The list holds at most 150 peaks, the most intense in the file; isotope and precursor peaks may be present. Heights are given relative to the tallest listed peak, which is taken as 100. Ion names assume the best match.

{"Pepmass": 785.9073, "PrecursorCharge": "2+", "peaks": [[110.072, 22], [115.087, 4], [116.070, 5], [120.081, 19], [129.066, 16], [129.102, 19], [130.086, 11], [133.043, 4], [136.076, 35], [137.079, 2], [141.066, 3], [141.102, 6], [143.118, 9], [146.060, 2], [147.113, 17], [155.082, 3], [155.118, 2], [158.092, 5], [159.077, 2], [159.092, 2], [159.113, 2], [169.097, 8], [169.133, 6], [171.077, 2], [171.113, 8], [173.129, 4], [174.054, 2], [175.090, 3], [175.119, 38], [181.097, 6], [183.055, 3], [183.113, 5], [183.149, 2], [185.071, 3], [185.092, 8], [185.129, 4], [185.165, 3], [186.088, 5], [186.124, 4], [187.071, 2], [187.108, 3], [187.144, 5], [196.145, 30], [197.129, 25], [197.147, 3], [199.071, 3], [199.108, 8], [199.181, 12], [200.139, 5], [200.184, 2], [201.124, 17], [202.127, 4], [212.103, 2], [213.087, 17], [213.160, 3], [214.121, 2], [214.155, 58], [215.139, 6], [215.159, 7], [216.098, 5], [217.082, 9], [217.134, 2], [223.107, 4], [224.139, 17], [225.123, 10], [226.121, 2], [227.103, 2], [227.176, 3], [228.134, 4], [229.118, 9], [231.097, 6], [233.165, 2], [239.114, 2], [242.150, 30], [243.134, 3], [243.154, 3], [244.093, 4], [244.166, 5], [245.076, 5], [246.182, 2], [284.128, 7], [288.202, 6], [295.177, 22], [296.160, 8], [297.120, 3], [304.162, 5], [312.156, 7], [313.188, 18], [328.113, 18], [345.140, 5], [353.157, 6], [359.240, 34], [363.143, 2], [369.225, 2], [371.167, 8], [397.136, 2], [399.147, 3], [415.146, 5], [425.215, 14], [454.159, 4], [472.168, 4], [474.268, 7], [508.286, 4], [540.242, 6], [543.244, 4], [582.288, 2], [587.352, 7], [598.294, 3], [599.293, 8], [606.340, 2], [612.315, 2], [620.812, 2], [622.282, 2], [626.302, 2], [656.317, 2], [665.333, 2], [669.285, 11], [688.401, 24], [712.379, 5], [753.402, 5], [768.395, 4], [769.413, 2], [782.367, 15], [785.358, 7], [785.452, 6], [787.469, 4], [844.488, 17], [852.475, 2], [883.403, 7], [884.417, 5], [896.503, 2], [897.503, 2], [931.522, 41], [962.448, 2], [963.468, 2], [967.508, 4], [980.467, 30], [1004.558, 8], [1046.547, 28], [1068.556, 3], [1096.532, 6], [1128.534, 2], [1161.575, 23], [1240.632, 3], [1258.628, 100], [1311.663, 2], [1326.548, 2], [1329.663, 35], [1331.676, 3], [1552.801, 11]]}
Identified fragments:
175.12,y1+
288.20,y2+
359.24,y3+
474.27,y4+
587.35,y5+
688.40,y6+
844.49,y8+
931.52,y9+
1046.55,y10+
1161.58,y11+
1258.63,y12+
1329.66,y13+
665.33,y13++
242.15,b2+
313.19,b3+
158.09,y1-NH3+
620.81,y12-H2O++
1311.66,y13-H2O+
224.14,b2-H2O+
225.12,b2-NH3+
295.18,b3-H2O+
296.16,b3-NH3+
622.28,b6-H2O+
214.16,a2+
141.10,int(AP-CO)
159.08,int(DA-CO)
169.10,int(AP)
173.13,int(VT-CO)
183.11,int(VT-H2O)
185.09,int(PD-CO)
185.13,int(IA)
187.07,int(DA)
187.14,int(TL-CO)
197.13,int(TL-H2O)
201.12,int(VT)
213.09,int(PD)
215.14,int(TL)
229.12,int(LD)
328.11,int(PDD)
415.15,int(PDDS)
472.17,int(PDDSG)
202.13,int(VT) isotope
215.16,a2+ isotope
243.15,b2+ isotope
Putative IDs:
#1 QIAPDDSGVTLDALR 0.99
PTMs: none
Elemental formula: C66H111N19O25
Calculated mass: 1569.7999 Da
Precursor error: +0.1 ppm
Matched intensity: 54%
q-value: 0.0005
Precursor neutral mass: 1569.800 Da
Residues the ladder does not order: Q1-I2, G8-V9

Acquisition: Species listed for the study: Spodoptera frugiperda and Trichoplusia ni. Sample details: strain: Sf21; material: cells; extract: tryptic peptides, high pH reversed-phase prefractionated; method: MaxQuant Andromeda peak list, HCD FTMS. Protease: trypsin. These are deconvoluted peaks, so an ion of higher charge, the precursor included, can appear at its 1+ m/z.